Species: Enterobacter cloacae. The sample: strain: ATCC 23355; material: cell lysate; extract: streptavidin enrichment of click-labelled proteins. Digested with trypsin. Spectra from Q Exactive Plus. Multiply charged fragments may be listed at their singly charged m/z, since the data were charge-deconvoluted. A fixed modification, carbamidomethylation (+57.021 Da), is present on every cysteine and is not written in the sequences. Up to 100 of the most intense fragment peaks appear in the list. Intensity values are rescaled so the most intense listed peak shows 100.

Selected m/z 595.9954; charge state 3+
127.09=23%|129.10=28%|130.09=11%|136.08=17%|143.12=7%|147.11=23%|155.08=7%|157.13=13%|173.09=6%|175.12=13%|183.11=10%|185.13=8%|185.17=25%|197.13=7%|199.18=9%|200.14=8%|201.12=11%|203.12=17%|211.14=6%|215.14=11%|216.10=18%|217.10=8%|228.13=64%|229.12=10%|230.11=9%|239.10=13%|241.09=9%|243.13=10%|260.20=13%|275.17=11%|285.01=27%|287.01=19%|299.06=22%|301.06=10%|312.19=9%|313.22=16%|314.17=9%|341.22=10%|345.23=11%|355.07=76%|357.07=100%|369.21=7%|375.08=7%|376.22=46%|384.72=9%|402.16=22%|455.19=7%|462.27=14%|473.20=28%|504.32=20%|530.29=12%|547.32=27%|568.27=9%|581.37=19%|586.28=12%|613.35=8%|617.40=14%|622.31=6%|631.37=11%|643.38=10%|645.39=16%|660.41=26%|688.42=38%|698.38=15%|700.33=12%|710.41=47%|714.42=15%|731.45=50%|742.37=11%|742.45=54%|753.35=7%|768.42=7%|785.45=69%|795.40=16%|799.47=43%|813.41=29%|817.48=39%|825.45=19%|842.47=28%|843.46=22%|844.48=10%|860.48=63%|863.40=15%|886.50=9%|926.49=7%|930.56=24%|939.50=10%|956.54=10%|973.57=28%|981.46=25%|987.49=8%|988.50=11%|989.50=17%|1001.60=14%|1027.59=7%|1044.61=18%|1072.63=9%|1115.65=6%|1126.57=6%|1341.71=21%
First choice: GGLIDSQAAIEALK[+43.0058]TQK, 0.90
Mods: carbamylation on K14 | Elemental formula: C76H132N22O27 | Theoretical neutral mass: 1784.9632 Da | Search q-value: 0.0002 | Residues the ladder does not order: G1-L3, D5-Q7
Labelled peaks: 129.10 [y1-H2O]; 130.09 [y1-NH3]; 147.11 [y1]; 200.14 [a3]; 228.13 [b3]; 275.17 [y2]; 313.22 [a4]; 314.17 [AIE internal]; 341.22 [b4]; 376.22 [y3]; 402.16 [DSQA internal]; 530.29 [y4-NH3]; 547.32 [y4]; 613.35 [y11-H2O 2+]; 643.38 [y5-NH3]; 660.41 [y5]; 714.42 [y6-NH3]; 731.45 [y6]; 742.37 [b8]; 795.40 [b9-H2O]; 813.41 [b9]; 842.47 [y7-H2O]; 843.46 [y7-NH3]; 844.48 [y7-NH3 isotope]; 860.48 [y7]; 926.49 [b10]; 956.54 [y8-NH3]; 973.57 [y8]; 1027.59 [y9-NH3]; 1044.61 [y9]; 1115.65 [y10]; 1126.57 [b12]